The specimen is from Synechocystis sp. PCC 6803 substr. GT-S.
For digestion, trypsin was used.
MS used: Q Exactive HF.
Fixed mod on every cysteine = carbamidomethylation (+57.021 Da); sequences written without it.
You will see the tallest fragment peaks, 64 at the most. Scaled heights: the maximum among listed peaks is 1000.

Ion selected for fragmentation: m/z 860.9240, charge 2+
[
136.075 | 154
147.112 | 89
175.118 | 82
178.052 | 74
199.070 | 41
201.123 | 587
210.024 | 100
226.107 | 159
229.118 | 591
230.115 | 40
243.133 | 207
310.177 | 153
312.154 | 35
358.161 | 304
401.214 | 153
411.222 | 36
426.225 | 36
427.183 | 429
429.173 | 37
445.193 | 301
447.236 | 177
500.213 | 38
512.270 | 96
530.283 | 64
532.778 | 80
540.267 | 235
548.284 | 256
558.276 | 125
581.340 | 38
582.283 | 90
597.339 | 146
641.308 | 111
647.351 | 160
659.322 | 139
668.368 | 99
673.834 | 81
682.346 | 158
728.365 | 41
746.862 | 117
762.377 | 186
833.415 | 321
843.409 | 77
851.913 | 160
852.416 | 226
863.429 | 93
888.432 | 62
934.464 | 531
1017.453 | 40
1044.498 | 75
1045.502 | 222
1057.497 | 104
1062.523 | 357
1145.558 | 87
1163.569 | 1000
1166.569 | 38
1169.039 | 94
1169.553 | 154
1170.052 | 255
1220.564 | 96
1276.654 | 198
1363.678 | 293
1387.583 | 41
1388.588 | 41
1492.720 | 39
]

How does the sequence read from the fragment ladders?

Charge 2+ and m/z 860.9240 put the neutral mass of the precursor at 1719.833 Da.

The y-ion series, read from the C-terminus, with a start of 19.018 (water plus a proton):
y1 147.112: +128.094 = K
y2 310.177: +163.065 = Y
y3 447.236: +137.059 = H
y4 548.284: +101.048 = T
y5 647.351: +99.067 = V
y6 762.377: +115.026 = D
y7 833.415: +71.038 = A
y8 934.464: +101.049 = T
y9 1062.523: +128.059 = Q
y10 1163.569: +101.046 = T
y11 1276.654: +113.085 = L/I
y12 1363.678: +87.024 = S
y13 1492.720: +129.042 = E
Delta mass, final y ion to intact peptide (MH+): 228.12 = a gap consistent with D + L/I, or E + V

The b ions, taken from the N-terminus, build up from a proton (1.007):
b2 229.118: +228.111 = a gap consistent with D + L/I, or E + V, or M + P
b3 358.161: +129.043 = E
b4 445.193: +87.032 = S
b5 558.276: +113.083 = L/I
b6 659.322: +101.046 = T
b8 888.432: +229.110 = a gap consistent with Q + T

Reading, N- to C-terminus: (228.111 Da)ESLTQTADVTHYK (unresolved stretches are given as masses). L = Leu or Ile.

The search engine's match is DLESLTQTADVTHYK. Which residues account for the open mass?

DL accounts for the 228.111 gap (calc. 228.111).
The whole peptide comes to 1719.832 Da, against 1719.833 measured.

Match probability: 99%
Peak labels: 1163.569: y10, 229.118: b2, 201.123: a2, 934.464: y8, 427.183: b4-H2O, 1062.523: y9, 833.415: y7, 358.161: b3, 445.193: b4, 1363.678: y12, 548.284: y4, 540.267: b5-H2O, 852.416: p-NH3²⁺, 1045.502: y9-NH3, 243.133: int. LE, 1276.654: y11, 762.377: y6, 447.236: y3, 851.913: p-H2O²⁺, 647.351: y5, 682.346: y12²⁺, 136.075: Imm-Y, 310.177: y2, 659.322: b6, 558.276: b5, 746.862: y13²⁺, 641.308: b6-H2O, 582.283: y10²⁺, 147.112: y1, 1145.558: y10-H2O, 673.834: y12-NH3²⁺, 530.283: a5, 888.432: b8, 230.115: int. TQ, 1492.720: y13